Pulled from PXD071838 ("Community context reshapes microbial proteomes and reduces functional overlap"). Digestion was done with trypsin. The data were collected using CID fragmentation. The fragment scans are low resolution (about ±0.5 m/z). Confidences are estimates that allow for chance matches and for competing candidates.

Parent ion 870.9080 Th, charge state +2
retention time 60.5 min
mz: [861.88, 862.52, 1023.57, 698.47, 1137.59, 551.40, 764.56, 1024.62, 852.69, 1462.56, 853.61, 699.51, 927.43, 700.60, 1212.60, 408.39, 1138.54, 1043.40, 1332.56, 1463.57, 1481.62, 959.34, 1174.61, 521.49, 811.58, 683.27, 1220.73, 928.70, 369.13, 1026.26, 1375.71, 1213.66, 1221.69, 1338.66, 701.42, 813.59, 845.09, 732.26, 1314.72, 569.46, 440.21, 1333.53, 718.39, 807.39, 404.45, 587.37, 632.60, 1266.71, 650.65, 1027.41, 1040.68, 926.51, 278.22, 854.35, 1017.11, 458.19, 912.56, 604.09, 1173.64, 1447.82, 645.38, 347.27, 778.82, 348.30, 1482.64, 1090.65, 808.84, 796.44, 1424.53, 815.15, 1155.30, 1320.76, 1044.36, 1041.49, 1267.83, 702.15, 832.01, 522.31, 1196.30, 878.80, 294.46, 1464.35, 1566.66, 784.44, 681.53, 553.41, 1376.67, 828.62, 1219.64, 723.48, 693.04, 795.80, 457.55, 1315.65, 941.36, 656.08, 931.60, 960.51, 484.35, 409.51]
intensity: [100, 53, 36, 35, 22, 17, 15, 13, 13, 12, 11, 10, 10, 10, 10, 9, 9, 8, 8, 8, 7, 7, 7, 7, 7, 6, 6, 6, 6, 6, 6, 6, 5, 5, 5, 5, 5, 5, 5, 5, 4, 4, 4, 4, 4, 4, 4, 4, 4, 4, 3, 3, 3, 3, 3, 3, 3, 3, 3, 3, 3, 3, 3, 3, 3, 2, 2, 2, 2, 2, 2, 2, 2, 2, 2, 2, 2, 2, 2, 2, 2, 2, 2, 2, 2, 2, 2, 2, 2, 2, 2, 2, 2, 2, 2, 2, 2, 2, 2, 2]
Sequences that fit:
- QMGSAQ[Deamidated]NPDIFFQTR	0.98
Modified residues: deamidation on Q6
Monoisotopic mass: 1739.7937 Da
Explained intensity: 43%
Backbone bonds with an ion: 9 of 14
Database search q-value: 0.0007
Source protein: Pyruvate:ferredoxin oxidoreductase (SAMN02745229_01393, A0A1M5XY24)
Neutral mass: 1739.801 Da
Assigned peaks: 458.19 is b5-NH3, 551.40 is y4, 587.37 is b6-NH3, 698.47 is y5, 699.51 is y5 iso1, 718.39 is b7, 811.58 is y6, 861.88 is prec-H2O++, 926.51 is y7, 1023.57 is y8, 1024.62 is y8 iso1, 1043.40 is b10, 1044.36 is b10 iso1, 1137.59 is y9, 1138.54 is y9 iso1, 1173.64 is b11-NH3, 1266.71 is y10, 1267.83 is y10 iso1, 1481.62 is y13, 1482.64 is y13 iso1, 1566.66 is b14